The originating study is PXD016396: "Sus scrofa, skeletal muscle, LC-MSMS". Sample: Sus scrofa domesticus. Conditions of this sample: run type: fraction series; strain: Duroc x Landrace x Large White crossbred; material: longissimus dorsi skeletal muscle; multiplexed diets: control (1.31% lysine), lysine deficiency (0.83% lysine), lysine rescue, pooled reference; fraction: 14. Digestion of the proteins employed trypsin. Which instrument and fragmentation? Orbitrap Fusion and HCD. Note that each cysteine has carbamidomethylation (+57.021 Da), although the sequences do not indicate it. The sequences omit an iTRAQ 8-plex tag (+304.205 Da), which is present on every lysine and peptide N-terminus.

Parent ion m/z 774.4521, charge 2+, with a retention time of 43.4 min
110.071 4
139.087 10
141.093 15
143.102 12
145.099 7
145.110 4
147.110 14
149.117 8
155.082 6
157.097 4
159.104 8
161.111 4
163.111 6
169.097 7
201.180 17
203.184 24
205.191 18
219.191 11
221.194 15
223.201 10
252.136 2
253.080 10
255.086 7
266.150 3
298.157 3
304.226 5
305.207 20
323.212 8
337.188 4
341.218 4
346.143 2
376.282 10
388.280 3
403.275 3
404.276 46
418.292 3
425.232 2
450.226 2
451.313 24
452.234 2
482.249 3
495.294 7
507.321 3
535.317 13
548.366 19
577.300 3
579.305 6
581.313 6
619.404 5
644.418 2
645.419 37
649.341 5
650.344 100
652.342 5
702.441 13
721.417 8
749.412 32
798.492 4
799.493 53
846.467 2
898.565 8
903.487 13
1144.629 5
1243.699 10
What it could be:
1. VMDVPGPPK	high
PTMs: only the fixed ones; Molecular formula: C56[13C]14H118N16[15N]2O18S; Calculated monoisotopic mass: 1546.9003 Da; Cleavages seen: 8 of 8; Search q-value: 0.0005
Labelled peaks: y1+ = 451.313; y2+ = 548.366; y3+ = 645.419; y4+ = 702.441; y5+ = 799.493; y6+ = 898.565; y8+ = 1144.629; b1+ = 404.276; b2+ = 535.317; b3+ = 650.344; b4+ = 749.412; b5+ = 846.467; b6+ = 903.487; a1+ = 376.282; a2+ = 507.321; a4+ = 721.417; internal PG = 155.082; internal MDV = 346.143